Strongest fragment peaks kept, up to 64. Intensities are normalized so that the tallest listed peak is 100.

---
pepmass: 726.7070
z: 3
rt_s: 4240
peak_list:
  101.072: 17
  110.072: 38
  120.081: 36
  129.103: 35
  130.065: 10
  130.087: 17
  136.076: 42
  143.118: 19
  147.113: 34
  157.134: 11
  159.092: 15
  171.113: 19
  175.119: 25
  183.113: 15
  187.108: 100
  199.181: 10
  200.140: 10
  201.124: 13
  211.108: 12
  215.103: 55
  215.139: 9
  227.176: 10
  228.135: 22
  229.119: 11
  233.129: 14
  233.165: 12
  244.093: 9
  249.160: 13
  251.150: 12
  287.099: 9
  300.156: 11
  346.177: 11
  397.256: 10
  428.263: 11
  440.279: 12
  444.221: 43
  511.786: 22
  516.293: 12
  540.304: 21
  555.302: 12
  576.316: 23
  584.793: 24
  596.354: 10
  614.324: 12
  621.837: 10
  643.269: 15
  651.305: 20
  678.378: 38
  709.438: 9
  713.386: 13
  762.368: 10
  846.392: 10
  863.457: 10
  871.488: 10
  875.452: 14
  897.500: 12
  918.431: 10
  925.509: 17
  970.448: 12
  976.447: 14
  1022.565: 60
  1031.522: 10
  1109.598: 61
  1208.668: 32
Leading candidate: DVLDQDGNIVSPSEIQAHLK (90%)
Monoisotopic mass: 2177.0964 Da | Precursor error: +1.3 ppm | Explained intensity: 43% | Bond coverage: 9 of 19 | From protein: Carnitine O-palmitoyltransferase 2, mitochondrial (CPT2, P23786) | Position in protein: 255-274 | Organism: Homo sapiens | Order not shown by the fragments: D1-V2, L3-I9, S13-E14, Q16-A17, H18-L19
Fragment annotation:
187.108  a2
1109.598  y10
1022.565  y9
215.103  b2
110.072  Imm-H
129.103  y1-H2O
147.113  y1
1208.668  y11
511.786  y9(2+)
101.072  Imm-Q
925.509  y8
130.087  y1-NH3
555.302  y10(2+)
970.448  b9
397.256  y3
596.354  y5
287.099  internal DGN
709.438  y6

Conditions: organism=Homo sapiens. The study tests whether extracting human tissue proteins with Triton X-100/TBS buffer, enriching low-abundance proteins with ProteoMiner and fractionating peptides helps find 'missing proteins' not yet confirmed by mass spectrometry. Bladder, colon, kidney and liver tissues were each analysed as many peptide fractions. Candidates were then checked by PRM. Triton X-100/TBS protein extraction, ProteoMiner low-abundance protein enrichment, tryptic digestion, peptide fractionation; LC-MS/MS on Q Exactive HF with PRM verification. Sample details: material: bladder tissue; method: LC-MS/MS, Q Exactive HF. Dissociation method: HCD.